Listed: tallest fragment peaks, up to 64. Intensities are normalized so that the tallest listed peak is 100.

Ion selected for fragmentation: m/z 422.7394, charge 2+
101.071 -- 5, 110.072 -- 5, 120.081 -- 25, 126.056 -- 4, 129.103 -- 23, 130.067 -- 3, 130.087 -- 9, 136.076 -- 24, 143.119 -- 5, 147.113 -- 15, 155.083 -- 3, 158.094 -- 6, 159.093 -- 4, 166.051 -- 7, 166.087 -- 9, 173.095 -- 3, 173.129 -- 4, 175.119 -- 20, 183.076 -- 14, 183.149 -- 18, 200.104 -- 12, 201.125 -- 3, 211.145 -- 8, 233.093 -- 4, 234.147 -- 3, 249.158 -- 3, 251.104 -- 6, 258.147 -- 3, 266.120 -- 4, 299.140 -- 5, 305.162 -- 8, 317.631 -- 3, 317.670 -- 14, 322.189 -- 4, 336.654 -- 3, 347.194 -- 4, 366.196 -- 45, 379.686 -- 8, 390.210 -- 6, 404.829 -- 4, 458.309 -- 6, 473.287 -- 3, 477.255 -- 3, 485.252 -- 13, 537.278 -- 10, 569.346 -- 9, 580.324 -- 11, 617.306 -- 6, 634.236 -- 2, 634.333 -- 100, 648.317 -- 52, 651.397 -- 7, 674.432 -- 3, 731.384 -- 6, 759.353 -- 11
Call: LPPFSQR
Assignment confidence: confident, 98%
Monoisotopic mass: 843.4603 Da
Precursor mass error: +4.7 ppm
Protein match: Altered inheritance of mitochondria protein 11 (AIM11, P87275)
Location: 53-59
Organism: Saccharomyces cerevisiae
Fragment annotation:
101.071: imm Q
120.081: imm F
158.094: y1-NH3
175.119: y1
183.149: a2
211.145: b2
317.670: y5++
366.196: y6++
390.210: y3
537.278: y4
617.306: y5-NH3
634.333: y5
731.384: y6

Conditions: Taxonomy: Saccharomyces cerevisiae. Proteolytic enzyme: trypsin. MS2 fragmentation method: HCD.